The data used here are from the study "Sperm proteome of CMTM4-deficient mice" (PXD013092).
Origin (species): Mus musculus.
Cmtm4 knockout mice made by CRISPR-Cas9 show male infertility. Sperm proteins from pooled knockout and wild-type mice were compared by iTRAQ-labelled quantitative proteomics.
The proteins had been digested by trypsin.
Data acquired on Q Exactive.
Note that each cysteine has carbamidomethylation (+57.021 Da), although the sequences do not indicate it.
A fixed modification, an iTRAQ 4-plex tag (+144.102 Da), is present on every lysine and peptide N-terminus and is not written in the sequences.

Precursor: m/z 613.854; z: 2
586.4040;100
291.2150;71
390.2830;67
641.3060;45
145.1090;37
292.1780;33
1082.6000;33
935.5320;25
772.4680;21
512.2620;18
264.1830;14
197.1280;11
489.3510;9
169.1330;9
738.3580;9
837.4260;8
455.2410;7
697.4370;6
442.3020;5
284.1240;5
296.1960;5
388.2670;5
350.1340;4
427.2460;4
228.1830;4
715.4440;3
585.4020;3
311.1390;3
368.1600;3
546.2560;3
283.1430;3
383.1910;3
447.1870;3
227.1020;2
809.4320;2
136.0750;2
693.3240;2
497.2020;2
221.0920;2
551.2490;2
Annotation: 136.0750 [immonium Y], 145.1090 [cleaved tag], 169.1330 [PV-CO internal], 197.1280 [PV internal], 221.0920 [YG internal], 227.1020 [EP internal], 264.1830 [a1], 284.1240 [GEP internal], 291.2150 [y1], 292.1780 [b1], 296.1960 [PVV internal], 350.1340 [YGE internal], 383.1910 [GEPV internal], 390.2830 [y2], 427.2460 [a2], 447.1870 [YGEP internal], 455.2410 [b2], 489.3510 [y3], 512.2620 [b3], 586.4040 [y4], 641.3060 [b4], 697.4370 [y5-H2O], 715.4440 [y5], 738.3580 [b5], 772.4680 [y6], 809.4320 [a6], 837.4260 [b6], 935.5320 [y7]
Candidate sequences:
#1 FYGEPVVK, very strong, 99%
Mods: only the fixed ones | Molecular formula: C54[13C]6H91N11[15N]2O14 | Calculated monoisotopic mass: 1225.6950 Da | Intensity explained: 88% | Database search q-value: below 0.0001 | Taxon: Mus musculus | Observed mass: 1225.693 Da | Order taken from the database: none